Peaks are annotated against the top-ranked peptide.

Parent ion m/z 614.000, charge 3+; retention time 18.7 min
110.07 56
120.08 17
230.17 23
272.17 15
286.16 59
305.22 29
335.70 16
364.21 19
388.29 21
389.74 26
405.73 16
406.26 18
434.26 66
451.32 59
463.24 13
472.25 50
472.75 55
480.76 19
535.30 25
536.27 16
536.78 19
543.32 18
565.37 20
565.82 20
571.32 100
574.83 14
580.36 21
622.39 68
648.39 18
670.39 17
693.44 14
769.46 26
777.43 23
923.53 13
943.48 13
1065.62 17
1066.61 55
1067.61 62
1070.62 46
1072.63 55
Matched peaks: 571.32 is b2, 622.39 is y3, 434.26 is b1, 451.32 is y1, 286.16 is b2++, 110.07 is immonium H, 472.75 is b6++ iso1, 472.25 is b6++, 305.22 is whole tag, 769.46 is y4, 565.37 is y2, 536.78 is b7++ iso1, 364.21 is b4++, 543.32 is a2, 406.26 is a1, 670.39 is b3, 120.08 is immonium F, 405.73 is b5-H2O++, 536.27 is b7++, 335.70 is b3++, 943.48 is b6, 463.24 is b6-H2O++
Best match: [+304.2071]-EHVGTDQFGNK[+304.2071]
Conf.: 0.99
Elemental formula: C68[13C]14H128N18[15N]4O25; Explained intensity: 61%; Backbone bonds with an ion: 9 of 10; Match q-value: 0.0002; From protein: NADH dehydrogenase [ubiquinone] 1 alpha subcomplex assembly factor 2 (NDUFAF2, Q8N183); Protein's organism: Homo sapiens; Precursor neutral mass: 1838.978 Da; Residues whose order the peaks leave open: T5-D6

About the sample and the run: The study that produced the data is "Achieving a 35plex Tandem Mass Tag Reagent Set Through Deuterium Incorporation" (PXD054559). Species of origin: Homo sapiens. Digestion enzyme: trypsin. Fragmentation mode: HCD.